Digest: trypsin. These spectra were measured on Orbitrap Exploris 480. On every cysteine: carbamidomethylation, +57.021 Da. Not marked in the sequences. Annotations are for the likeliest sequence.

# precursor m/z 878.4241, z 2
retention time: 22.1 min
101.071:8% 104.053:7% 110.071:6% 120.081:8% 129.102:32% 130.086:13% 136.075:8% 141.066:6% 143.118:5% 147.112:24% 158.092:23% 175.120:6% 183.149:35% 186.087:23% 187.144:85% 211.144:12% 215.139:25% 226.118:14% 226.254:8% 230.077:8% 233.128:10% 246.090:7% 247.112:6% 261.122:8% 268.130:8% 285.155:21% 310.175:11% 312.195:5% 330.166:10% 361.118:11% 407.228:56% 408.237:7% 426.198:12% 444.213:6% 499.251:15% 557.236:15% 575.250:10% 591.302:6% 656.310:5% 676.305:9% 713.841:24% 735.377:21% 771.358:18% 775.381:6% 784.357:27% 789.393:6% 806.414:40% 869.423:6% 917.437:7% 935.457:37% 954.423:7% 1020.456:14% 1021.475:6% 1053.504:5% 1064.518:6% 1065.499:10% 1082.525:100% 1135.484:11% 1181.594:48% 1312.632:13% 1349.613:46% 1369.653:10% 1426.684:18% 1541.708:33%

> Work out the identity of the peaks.
147.11 -> y1 +K, 310.18 -> y2 +Y, 407.23 -> y3 +P, 735.38 -> y6 +GRD, 806.41 -> y7 +A, 935.46 -> y8 +E, 1082.53 -> y9 +F, 1181.59 -> y10 +V, 591.30 -> y10^2, 1312.63 -> y11 +M, 1369.65 -> y12 +G, 1426.68 -> y13 +G, 713.84 -> y13^2, 1541.71 -> y14 +D, 771.36 -> y14^2, 215.14 -> b2 +TL, 330.17 -> b3 +D, 444.21 -> b5 +GG, 575.25 -> b6 +M, 1349.61 -> b13, 129.10 -> y1-H2O, 130.09 -> y1-NH3, 789.39 -> y7-NH3, 1064.52 -> y9-H2O, 1065.50 -> y9-NH3, 426.20 -> b5-H2O, 557.24 -> b6-H2O, 656.31 -> b7-H2O, 187.14 -> a2, 869.42 -> parent-H2O^2, 230.08 -> internal-DGG, 233.13 -> internal-PY-CO, 246.09 -> internal-GGM, 261.12 -> internal-PY, 361.12 -> internal-DGGM, 104.05 -> imm(M), 120.08 -> imm(F), 136.08 -> imm(Y)

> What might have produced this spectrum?
1. TLDGGMVFEAGRDPYK	99%

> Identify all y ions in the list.
y1, y2, y3, y6, y7, y8, y9, y10, y11, y12, y13 and y14.

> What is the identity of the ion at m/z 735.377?
That peak, m/z 735.377, is y6: the last 6 residues (GRDPYK), charge 1+.